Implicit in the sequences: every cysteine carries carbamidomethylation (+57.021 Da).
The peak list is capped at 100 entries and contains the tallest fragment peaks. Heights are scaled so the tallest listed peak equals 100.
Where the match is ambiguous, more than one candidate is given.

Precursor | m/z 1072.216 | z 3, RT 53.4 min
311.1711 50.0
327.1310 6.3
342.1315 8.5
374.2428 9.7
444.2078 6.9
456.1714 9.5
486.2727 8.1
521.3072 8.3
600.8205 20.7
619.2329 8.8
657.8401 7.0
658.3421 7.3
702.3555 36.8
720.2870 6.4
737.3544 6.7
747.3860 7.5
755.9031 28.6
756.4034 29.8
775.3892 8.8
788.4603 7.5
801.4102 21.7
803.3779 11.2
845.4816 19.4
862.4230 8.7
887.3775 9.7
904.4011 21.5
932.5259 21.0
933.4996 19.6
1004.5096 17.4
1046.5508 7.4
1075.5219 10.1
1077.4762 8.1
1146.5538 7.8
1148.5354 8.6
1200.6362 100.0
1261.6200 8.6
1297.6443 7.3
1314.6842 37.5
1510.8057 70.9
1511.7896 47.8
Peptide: ALPDENYTPFIQTDVPVNPGNSGGPLFNLK (confidence 0.90)
Monoisotopic mass: 3213.5982 Da | Share of listed intensity explained: 72% | Backbone bonds with an ion: 12 of 29
Matched peaks: 1200.64 y12 | 1510.81 y15 | 311.17 int. PVN | 1314.68 y13 | 756.40 y15²⁺ 13C | 755.90 y15²⁺ | 904.40 b8 | 932.53 y9 | 600.82 y12²⁺ | 845.48 y8 | 374.24 y3 | 887.38 b8-NH3 | 456.17 int. PDEN | 619.23 int. PDENY | 1261.62 b11 | 1148.54 b10 | 342.13 int. PDE | 521.31 y4 | 486.27 int. PFIQ | 747.39 y15-NH3²⁺ | 788.46 y7 | 1046.55 y10 | 1297.64 y13-NH3 | 658.34 y13²⁺ 13C | 657.84 y13²⁺ | 444.21 int. QTDV | 720.29 int. PDENYT

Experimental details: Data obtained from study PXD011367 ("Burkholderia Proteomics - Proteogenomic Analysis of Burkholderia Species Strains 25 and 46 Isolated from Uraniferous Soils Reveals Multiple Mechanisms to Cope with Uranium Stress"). This one is from Burkholderia sp. H5.7(2011). The sample: strain: SRS-46; genome: SAMN08567954; material: cells; treatment: untreated (no uranium); dose: 0 µM uranium; time: 1 day; medium: 4 M medium with 0.04% yeast extract. Proteins were cut into peptides with trypsin. Source instrument: Q Exactive.